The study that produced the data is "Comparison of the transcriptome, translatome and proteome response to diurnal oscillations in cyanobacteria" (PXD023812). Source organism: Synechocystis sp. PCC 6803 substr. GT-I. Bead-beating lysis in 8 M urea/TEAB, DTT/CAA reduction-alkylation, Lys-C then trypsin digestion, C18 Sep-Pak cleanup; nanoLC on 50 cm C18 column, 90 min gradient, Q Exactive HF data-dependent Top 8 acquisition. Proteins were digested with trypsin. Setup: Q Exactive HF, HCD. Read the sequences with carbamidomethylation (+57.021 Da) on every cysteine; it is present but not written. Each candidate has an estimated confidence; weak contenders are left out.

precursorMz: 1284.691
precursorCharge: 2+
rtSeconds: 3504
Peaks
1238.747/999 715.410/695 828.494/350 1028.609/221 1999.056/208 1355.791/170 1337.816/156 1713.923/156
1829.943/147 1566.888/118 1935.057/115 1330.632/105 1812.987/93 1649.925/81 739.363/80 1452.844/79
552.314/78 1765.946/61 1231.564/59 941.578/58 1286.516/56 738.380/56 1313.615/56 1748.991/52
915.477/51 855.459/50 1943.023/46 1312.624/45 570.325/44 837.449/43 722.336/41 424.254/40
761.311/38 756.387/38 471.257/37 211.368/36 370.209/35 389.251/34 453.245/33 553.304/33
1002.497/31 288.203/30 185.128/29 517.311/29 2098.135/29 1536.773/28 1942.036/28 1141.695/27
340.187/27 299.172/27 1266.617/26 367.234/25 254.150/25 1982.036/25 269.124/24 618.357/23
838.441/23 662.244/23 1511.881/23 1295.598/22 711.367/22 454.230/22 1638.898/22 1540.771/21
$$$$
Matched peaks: b_2 = 185.13, y_2 = 288.20, internal LGQ = 299.17, b_4 = 370.21, y_3 = 389.25, b_5-H2O = 453.25, b_5-NH3 = 454.23, b_5 = 471.26, y_4 = 517.31, b_6-H2O = 552.31, b_6-NH3 = 553.30, b_6 = 570.33, y_5 = 618.36, y_6 = 715.41, b_8-H2O = 738.38, b_8-NH3 = 739.36, b_8 = 756.39, y_7 = 828.49, b_9-H2O = 837.45, b_9 = 855.46, y_8 = 941.58, b_10 = 1002.50, y_9 = 1028.61, y_10 = 1141.70, b_12 = 1231.56, y_11 = 1238.75, b_13-H2O = 1312.62, b_13-NH3 = 1313.62, b_13 = 1330.63, y_12 = 1337.82, y_13 = 1452.84, b_15 = 1540.77, y_14 = 1566.89, y_15-CH4SO = 1649.93, y_15 = 1713.92, y_16-CH4SO = 1748.99, y_16 = 1812.99, y_18-CH4SO = 1935.06, y_17 = 1942.04, y_18-NH3 = 1982.04, y_18 = 1999.06, y_19 = 2098.14
Shortlist:
1. ALGQTVGEVM(ox)NDVPISILPTQTLR - 0.99
Modifications: oxidation on M10; Monoisotopic mass: 2567.3629 Da; Matched intensity: 82%; Backbone bonds with an ion: 20 of 23; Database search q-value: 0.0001; Protein: IMP dehydrogenase (guaB, Q55552); Species: Synechocystis sp.; Stretches of unproven order: A1-L2, G3-Q4, L23-R24